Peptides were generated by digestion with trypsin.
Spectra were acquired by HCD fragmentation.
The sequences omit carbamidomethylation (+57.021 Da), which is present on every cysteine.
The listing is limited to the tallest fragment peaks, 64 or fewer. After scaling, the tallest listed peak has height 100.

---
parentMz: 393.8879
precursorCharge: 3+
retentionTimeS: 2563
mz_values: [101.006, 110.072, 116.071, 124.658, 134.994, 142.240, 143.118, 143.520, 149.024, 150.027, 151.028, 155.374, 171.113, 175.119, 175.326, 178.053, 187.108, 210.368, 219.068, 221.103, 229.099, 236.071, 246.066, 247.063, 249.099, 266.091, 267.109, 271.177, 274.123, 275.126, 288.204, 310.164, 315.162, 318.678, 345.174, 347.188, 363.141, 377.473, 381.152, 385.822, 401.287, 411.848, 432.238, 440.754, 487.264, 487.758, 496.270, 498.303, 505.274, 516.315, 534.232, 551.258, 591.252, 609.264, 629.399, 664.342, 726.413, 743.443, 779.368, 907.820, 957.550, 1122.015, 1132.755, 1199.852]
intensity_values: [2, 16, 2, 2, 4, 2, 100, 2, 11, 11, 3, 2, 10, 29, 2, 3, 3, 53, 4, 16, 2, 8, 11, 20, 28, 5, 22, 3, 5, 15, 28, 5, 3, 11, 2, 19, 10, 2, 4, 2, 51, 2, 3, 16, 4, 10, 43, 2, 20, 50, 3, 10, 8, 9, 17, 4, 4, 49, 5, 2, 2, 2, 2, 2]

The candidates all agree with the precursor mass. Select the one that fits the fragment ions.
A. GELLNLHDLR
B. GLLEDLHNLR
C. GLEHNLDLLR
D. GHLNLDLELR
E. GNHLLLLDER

The peptide is GLEHNLDLLR (C).

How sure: 0.99
Assigned peaks:
mz,ion
175.119,y1
288.204,y2
401.287,y3
516.315,y4
629.399,y5
743.443,y6
440.754,y7^2
505.274,y8^2
171.113,b2
551.258,b5
664.342,b6
779.368,b7
271.177,y2-NH3
498.303,y4-H2O
726.413,y6-NH3
432.238,y7-NH3^2
496.270,y8-H2O^2
534.232,b5-NH3
143.118,a2
249.099,int EH-H2O
267.109,int EH
363.141,int EHN-H2O
381.152,int EHN
110.072,imm H